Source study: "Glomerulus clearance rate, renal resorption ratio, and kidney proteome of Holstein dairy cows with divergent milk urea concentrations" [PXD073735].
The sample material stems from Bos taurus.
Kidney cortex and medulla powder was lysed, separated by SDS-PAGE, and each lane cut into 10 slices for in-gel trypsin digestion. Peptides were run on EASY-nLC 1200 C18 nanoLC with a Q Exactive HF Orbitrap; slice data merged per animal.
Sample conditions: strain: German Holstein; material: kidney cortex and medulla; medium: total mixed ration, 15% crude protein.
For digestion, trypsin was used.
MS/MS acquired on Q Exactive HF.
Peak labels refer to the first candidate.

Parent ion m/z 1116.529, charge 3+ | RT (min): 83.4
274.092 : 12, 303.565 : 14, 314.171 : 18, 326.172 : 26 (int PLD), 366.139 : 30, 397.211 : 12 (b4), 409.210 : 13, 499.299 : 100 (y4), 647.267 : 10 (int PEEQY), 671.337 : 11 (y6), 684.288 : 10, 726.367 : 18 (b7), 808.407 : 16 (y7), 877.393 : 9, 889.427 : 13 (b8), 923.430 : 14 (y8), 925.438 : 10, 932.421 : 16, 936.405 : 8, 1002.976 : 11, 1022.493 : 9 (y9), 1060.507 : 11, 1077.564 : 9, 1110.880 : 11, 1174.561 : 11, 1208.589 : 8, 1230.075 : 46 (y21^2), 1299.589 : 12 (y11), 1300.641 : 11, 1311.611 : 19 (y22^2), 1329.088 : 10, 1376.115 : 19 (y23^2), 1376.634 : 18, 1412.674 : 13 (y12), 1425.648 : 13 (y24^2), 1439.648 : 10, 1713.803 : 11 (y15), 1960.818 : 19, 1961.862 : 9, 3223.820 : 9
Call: APLDTVEYPEEQYVSDVLNYVDHGDPQVR (prob. 0.90)
Modified residues: none; Theoretical neutral mass: 3346.5630 Da; Intensity explained: 56%; Measured neutral mass: 3346.565 Da; Stretches of unproven order: A1-D4, P9-V14, S15-V17, N19-Y20, G24-D25, P26-R29